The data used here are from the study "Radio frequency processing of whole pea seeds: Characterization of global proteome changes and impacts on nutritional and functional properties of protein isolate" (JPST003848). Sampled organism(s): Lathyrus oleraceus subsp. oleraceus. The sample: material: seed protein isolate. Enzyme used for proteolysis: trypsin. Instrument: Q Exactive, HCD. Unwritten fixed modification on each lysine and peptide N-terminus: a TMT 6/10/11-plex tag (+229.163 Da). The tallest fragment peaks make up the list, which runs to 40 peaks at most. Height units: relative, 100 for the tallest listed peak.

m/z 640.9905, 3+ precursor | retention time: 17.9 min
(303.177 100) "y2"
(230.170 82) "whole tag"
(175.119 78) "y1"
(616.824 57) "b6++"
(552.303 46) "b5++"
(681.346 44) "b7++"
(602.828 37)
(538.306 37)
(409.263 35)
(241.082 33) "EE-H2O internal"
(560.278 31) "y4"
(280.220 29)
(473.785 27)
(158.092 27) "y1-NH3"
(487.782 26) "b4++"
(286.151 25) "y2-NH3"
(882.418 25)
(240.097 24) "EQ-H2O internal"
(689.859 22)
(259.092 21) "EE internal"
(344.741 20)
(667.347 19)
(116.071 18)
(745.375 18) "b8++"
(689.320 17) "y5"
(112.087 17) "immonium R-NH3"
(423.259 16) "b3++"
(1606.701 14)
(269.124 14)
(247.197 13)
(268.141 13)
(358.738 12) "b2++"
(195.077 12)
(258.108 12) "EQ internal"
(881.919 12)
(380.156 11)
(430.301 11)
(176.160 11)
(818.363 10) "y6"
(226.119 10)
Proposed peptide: KEEEEEEQEQR (confidence 99%)
Mods: only the fixed ones | Elemental formula: C73[13C]8H131N19[15N]2O32 | Bond coverage: 9 of 10 | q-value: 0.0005 | Residues the ladder does not order: K1-E2